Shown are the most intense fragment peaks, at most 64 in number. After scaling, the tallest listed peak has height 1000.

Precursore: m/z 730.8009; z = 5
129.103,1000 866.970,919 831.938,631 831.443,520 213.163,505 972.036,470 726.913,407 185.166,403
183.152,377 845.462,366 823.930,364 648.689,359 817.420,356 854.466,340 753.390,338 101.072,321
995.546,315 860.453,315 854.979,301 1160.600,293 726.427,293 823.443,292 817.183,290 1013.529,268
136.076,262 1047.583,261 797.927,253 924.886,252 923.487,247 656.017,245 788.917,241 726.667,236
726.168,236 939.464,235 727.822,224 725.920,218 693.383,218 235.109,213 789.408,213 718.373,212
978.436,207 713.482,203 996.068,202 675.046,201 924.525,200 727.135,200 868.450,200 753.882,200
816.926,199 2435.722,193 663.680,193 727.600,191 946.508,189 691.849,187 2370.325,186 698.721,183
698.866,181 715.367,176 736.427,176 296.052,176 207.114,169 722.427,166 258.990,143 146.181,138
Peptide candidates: {"VILPMHYKPDEAVTLPIAGVDDFLQHFTQVKK": "90%"}
Modified residues: none
Calculated mass: 3648.9378 Da
Bonds covered: 7 of 31
Protein match: Beta-lactamase superfamily domain protein (DEACI_2093, A0A8S0XBM9)
Ion assignments:
- 753.390: y12^2
- 831.443: y14^2
- 866.970: y15^2
- 972.036: y17^2
- 213.163: b2
- 854.466: b7
- 797.927: b14^2
- 129.103: y1-H2O
- 788.917: b14-H2O^2
- 789.408: b14-NH3^2
- 845.462: b15-H2O^2
- 185.166: a2
- 101.072: immonium Q
- 136.076: immonium Y
- 831.938: y14^2 isotope

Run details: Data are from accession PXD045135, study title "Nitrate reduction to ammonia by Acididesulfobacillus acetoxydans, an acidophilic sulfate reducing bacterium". Species: Acididesulfobacillus acetoxydans. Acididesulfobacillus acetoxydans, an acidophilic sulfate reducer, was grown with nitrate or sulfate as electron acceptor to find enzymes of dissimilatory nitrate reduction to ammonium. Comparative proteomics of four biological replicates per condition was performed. Sample details: strain: DSM 29876; material: cells; medium: anoxic basal medium with glycerol and yeast extract; time: mid-exponential phase; treatment: sulfate as electron acceptor (20 mM sulfate). Digestion was done with trypsin. The spectra come from Orbitrap Exploris 480, and fragmentation was by HCD.